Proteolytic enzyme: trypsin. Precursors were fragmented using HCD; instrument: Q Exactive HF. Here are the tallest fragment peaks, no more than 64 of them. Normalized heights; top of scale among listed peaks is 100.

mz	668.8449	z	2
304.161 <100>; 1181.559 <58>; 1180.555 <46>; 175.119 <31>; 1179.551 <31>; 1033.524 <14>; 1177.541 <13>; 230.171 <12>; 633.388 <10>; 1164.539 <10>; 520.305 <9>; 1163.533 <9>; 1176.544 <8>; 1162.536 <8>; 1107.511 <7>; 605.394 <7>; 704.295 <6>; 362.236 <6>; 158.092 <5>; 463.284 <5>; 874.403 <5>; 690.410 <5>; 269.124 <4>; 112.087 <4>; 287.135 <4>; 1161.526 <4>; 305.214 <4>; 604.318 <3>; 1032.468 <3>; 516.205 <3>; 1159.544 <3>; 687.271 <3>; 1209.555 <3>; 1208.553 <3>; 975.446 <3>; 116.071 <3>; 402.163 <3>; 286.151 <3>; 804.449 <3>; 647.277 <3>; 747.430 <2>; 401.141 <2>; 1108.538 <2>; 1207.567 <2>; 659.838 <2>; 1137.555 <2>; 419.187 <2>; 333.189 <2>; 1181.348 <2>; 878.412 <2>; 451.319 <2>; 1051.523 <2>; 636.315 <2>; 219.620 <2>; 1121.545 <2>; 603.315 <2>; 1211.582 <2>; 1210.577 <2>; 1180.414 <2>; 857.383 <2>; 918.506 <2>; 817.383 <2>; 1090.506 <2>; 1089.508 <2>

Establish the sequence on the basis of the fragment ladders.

The precursor is at m/z 668.8449, its charge is 2+, and its neutral mass is 1335.675 Da.

Stepping through the y ions from the C-terminus, beginning from water plus a proton (19.018):
y1 175.119: +156.101 = R
y2 304.161: +129.042 = E
y3 419.187: +115.026 = D
y? 647.277: +228.090 = perhaps M + P, or N + N (order unknown)
y? 704.295: +57.018 = G
y? 817.383: +113.088 = L/I
y? 874.403: +57.020 = G
y? 975.446: +101.043 = T
Between the last y ion and the whole peptide (MH+): 361.24 = G with the terminal +304.21

The b ladder begins at 1.007 (a proton) and is read from the N-terminus:
b1 362.236: +361.229 = G with the terminal +304.21
b2 463.284: +101.048 = T
b3 520.305: +57.021 = G
b4 633.388: +113.083 = L/I
b5 690.410: +57.022 = G
b6 747.430: +57.020 = G
b7 804.449: +57.019 = G
b9 1033.524: +229.075 = perhaps D + N (order unknown)
The last b ion falls 285.15 short of MH+ minus water, which corresponds to perhaps E + R, or V + W (order unknown)

Joining the ladders at b 804.449 and y 419.187: 114.05 = N

The matched peptide reads [TMTpro]-GTGIGGGNDER and has a calculated mass of 1335.670 Da. Telling L from I takes more than these masses.

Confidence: confident
Annotation: 175.119 [y1]; 304.161 [y2]; 419.187 [y3]; 647.277 [y6]; 704.295 [y7]; 817.383 [y8]; 874.403 [y9]; 975.446 [y10]; 362.236 [b1]; 463.284 [b2]; 520.305 [b3]; 633.388 [b4]; 690.410 [b5]; 747.430 [b6]; 804.449 [b7]; 1033.524 [b9]; 158.092 [y1-17]; 286.151 [y2-18]; 287.135 [y2-17]; 402.163 [y3-17]; 516.205 [y4-17]; 687.271 [y7-17]; 857.383 [y9-17]; 605.394 [a4]; 659.838 [precursor-18(2+)]; 112.087 [imm R-17]; 305.214 [whole tag]